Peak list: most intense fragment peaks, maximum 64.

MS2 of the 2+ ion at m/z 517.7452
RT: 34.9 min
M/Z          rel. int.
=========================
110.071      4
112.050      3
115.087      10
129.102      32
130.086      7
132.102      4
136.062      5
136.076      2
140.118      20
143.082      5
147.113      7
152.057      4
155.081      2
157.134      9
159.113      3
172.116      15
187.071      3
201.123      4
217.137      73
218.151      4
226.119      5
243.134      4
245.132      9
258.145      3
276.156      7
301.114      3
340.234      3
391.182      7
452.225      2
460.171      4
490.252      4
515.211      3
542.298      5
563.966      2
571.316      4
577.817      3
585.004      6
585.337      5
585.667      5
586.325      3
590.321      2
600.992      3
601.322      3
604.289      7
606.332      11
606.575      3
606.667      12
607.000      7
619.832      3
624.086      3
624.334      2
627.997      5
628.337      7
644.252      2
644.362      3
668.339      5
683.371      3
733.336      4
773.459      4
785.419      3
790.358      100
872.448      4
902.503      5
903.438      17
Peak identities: 129.102 y1-H2O+, 130.086 y1-NH3+, 147.113 y1+, 187.071 internal-GE, 217.137 a2+, 245.132 b2+, 258.145 y2-H2O+, 276.156 y2+, 301.114 internal-GEN, 391.182 y3+, 452.225 y8++, 490.252 y4+, 604.289 y5+, 733.336 y6+, 790.358 y7+, 903.438 y8+
Leading candidate: MIGENVDEK
Chance of being right: 0.99
Alternatives: -
Chemical formula: C42H71N11O17S
Calculated mass: 1033.4750 Da
Matched intensity: 54%
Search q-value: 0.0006
Species: Homo sapiens
Observed mass: 1033.476 Da
Stretches of unproven order: none

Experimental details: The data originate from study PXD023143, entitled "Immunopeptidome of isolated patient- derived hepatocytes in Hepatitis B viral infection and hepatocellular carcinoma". Sample organism: Homo sapiens. Digestion protocol: none (no protease). Fragmentation was carried out by HCD, with Orbitrap Fusion Lumos as the instrument.